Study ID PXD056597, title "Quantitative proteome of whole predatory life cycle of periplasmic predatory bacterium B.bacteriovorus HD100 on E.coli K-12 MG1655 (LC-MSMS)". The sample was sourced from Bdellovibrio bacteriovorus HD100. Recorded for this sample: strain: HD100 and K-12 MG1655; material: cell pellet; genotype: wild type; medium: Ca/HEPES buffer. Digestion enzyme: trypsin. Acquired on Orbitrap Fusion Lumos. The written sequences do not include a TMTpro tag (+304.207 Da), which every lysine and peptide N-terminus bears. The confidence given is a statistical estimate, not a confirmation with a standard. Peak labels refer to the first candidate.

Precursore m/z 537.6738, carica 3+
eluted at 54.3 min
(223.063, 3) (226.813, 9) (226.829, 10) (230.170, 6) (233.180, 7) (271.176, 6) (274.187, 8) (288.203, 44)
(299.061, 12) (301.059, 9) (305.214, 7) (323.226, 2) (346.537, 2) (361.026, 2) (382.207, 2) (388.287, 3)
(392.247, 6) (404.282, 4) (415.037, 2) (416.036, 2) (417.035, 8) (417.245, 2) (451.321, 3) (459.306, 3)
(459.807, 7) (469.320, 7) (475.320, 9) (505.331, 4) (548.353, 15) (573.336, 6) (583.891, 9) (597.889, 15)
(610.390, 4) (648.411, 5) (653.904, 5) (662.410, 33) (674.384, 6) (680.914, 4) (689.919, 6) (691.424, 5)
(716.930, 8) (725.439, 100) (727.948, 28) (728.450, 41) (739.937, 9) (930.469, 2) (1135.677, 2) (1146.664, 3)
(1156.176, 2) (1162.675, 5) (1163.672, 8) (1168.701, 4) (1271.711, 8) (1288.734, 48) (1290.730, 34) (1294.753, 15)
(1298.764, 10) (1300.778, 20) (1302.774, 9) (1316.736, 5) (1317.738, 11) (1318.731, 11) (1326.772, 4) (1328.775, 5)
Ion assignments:
| m/z | ion |
|---|---|
| 288.20 | y2 |
| 417.25 | y3 |
| 573.34 | y5 |
| 674.38 | y6 |
| 610.39 | y8(2+) |
| 392.25 | b1 |
| 505.33 | b2 |
| 469.32 | b3(2+) |
| 548.35 | b5(2+) |
| 597.89 | b6(2+) |
| 662.41 | b7(2+) |
| 271.18 | y2-NH3 |
| 305.21 | whole tag |
Possible identities:
1. SLKTGVELR (confidence 0.99)
Mods: only the fixed ones; Precursor error: -1.0 ppm; Backbone bonds with an ion: 7 of 8; Protein match: Lipid/polyisoprenoid-binding YceI-like domain-containing protein (Bd2527, Q6MK83); Location: 63-71; Protein's organism: Bdellovibrio bacteriovorus; Observed mass: 1610.000 Da; Residues whose order the peaks leave open: L8-R9